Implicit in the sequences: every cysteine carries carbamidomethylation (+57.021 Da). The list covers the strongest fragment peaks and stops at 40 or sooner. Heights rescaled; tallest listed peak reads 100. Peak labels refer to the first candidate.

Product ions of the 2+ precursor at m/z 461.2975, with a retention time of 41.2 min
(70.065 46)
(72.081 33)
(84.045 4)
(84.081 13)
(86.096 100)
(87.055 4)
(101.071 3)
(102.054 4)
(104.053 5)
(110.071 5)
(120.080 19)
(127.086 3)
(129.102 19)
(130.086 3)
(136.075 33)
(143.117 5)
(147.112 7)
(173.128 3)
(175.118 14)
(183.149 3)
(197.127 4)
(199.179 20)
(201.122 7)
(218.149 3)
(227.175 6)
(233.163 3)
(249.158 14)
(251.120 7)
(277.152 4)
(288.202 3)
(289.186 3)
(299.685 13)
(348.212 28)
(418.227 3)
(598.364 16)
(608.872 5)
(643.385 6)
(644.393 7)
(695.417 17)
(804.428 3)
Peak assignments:
175.118,y1
598.364,y5
299.685,y5(2+)
695.417,y6
348.212,y6(2+)
227.175,b2
199.179,a2
70.065,imm P
72.081,imm V
86.096,imm L/I
87.055,imm N
Call: ILPPLNVR (highly likely, 90%)
Mods: none
Monoisotopic mass: 920.5807 Da
Source protein: Uncharacterized protein (PTTT1_LOCUS47551, A0A8J9SHW6)
Precursor neutral mass: 920.580 Da
Order not shown by the fragments: P4-V7

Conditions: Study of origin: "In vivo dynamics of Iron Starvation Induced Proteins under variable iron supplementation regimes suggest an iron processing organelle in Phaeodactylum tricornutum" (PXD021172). Species sampled: Phaeodactylum tricornutum. Experimental condition: material: cells. Protease: trypsin. Instrument: Q Exactive Plus.